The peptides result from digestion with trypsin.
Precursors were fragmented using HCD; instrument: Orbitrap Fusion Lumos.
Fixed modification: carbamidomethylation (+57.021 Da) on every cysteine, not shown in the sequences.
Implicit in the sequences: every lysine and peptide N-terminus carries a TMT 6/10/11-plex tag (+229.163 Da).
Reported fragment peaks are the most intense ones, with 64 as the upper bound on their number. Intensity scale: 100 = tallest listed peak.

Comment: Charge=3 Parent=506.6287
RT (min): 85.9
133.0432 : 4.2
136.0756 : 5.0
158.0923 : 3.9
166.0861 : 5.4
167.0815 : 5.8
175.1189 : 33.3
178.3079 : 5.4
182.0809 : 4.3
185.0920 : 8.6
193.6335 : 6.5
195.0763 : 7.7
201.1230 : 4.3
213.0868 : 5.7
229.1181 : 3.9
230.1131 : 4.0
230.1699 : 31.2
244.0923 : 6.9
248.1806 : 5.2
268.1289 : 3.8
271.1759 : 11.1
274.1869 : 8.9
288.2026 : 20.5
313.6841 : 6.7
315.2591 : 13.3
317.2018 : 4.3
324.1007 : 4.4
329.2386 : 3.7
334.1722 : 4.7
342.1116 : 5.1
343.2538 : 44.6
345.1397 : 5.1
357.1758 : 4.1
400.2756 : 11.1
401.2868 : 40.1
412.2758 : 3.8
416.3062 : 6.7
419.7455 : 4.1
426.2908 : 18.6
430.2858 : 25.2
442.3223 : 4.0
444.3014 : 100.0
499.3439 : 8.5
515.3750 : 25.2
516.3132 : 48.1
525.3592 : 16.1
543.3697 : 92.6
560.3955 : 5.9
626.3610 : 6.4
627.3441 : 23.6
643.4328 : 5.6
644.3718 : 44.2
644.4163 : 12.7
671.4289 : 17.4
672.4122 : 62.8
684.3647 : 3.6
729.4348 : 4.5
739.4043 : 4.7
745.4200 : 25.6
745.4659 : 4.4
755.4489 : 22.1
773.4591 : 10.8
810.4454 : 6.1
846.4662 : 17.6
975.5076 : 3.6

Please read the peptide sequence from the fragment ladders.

At charge 3+, a precursor m/z of 506.6287 gives a neutral mass of 1516.864 Da.

y series, C-terminal residue first, counted from water plus a proton (19.018):
y1 175.1189: +156.1011 = R
y2 288.2026: +113.0837 = L/I
y3 401.2868: +113.0842 = L/I
y4 516.3132: +115.0264 = D
y5 644.3718: +128.0586 = Q
y6 745.4200: +101.0482 = T
y7 846.4662: +101.0462 = T
y8 975.5076: +129.0414 = E
From the final y ion to the full peptide (MH+): 542.36 = a gap of unknown composition

b ions: N-terminus first, starting mass one proton (1.007):
b1 343.2538: +342.2465 = L/I with the terminal +229.16
b2 444.3014: +101.0476 = T
b3 543.3697: +99.0683 = V
b4 672.4122: +129.0425 = E
b5 773.4591: +101.0469 = T

The peptide in the match is LTVETTQDILR, at 1516.866 Da by calculation. The ladders do not distinguish L from I.

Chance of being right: 99%
Labelled peaks:
ion	m/z
y1-NH3	158.0923
y1	175.1189
int TV	201.1230
int VE	229.1181
int TQ	230.1131
cleaved tag	230.1699
int QD	244.0923
y2-NH3	271.1759
y2	288.2026
y5-H2O(2+)	313.6841
a1	315.2591
b1	343.2538
int TQD	345.1397
int QDI	357.1758
y3	401.2868
a2	416.3062
b2-H2O	426.2908
b2	444.3014
a3	515.3750
y4	516.3132
b3-H2O	525.3592
b3	543.3697
y5-H2O	626.3610
y5-NH3	627.3441
y5	644.3718
a4	644.4163
b4	672.4122
y6	745.4200
a5	745.4659
b5-H2O	755.4489
b5	773.4591
y7	846.4662
y8	975.5076